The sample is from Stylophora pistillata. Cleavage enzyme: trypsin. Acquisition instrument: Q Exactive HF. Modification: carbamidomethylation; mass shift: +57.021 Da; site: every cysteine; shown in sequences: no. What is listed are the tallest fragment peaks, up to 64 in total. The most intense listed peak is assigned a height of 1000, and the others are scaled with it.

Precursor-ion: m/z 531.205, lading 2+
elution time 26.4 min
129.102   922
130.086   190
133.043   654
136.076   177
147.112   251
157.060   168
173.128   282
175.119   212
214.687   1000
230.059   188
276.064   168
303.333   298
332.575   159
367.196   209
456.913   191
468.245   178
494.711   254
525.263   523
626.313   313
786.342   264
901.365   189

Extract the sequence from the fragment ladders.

With a charge of 2+, the precursor at m/z 531.205 amounts to 1060.395 Da as a neutral molecule.

y ions, from the C-terminus, starting at water plus a proton (19.018):
y1 147.112: +128.094 = K
y3 367.196: +220.084 = possibly G + Y (order not shown)
y4 468.245: +101.049 = T
y5 525.263: +57.018 = G
y6 626.313: +101.050 = T
y7 786.342: +160.029 = C(+57.02)
y8 901.365: +115.023 = D
Remaining mass between the last y ion and MH+: 160.04 = C(+57.02)

Sequence with mass gaps: CDCTGT<220.084>K.

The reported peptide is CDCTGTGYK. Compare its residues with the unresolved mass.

The gap of 220.084 is GY, calculated 220.085.
Calculated mass 1060.395 Da; observed 1060.395 Da.

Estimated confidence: confident
Peak identities:
mz,ion
147.112,y1 +K
367.196,y3 +GY
468.245,y4 +T
525.263,y5 +G
626.313,y6 +T
786.342,y7 +C
901.365,y8 +D
276.064,b2 +CD
129.102,y1-H2O
130.086,y1-NH3
133.043,a1
136.076,Imm-Y